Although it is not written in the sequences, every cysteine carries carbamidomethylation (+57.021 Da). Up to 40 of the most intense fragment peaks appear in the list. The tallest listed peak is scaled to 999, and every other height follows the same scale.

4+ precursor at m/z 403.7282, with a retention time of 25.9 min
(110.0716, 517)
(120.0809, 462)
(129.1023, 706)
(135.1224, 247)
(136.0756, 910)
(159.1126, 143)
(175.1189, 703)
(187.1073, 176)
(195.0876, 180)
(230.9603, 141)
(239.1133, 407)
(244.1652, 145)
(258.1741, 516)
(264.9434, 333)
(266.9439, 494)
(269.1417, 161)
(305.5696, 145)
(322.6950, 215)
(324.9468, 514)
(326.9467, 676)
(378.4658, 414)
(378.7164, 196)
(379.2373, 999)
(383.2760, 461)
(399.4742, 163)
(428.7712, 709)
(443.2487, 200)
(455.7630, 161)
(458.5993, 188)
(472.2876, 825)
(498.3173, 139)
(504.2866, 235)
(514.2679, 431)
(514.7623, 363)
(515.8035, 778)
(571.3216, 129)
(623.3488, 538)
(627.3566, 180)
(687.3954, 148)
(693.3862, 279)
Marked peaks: 175.1189 [y1+ +R], 258.1741 [y4++ +AIR], 322.6950 [y5++ +E], 379.2373 [y6++ +L], 428.7712 [y7++ +V], 472.2876 [y8++ +S], 515.8035 [y9++ +S], 623.3488 [y11++ +SQ], 687.3954 [y12++ +K], 458.5993 [y12+++], 504.2866 [y13+++ +H], 378.4658 [y13++++], 239.1133 [b2+ +TH], 498.3173 [y4-NH3+], 627.3566 [y5-NH3+], 571.3216 [y10-NH3++], 399.4742 [p-NH3++++], 159.1126 [int SV-CO], 187.1073 [int SV], 110.0716 [imm(H)], 378.7164 [y13++++ 13C]
First choice: THKSQSSVLEAIRR (prob. 99%)
Monoisotopic mass: 1610.8853 Da | Bond coverage: 10 of 13 | Protein: Collagen alpha-3(VI) chain (Col6a3, E9PWQ3) | Location: 1489-1502 | Protein's organism: Mus musculus | Neutral mass: 1610.884 Da

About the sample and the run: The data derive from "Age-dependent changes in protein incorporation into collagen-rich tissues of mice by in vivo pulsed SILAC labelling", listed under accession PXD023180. Material from Mus musculus was analysed. Experimental condition: treatment: pulsed SILAC heavy lysine diet. The protein sample was treated with trypsin for digestion. The fragmentation method was HCD.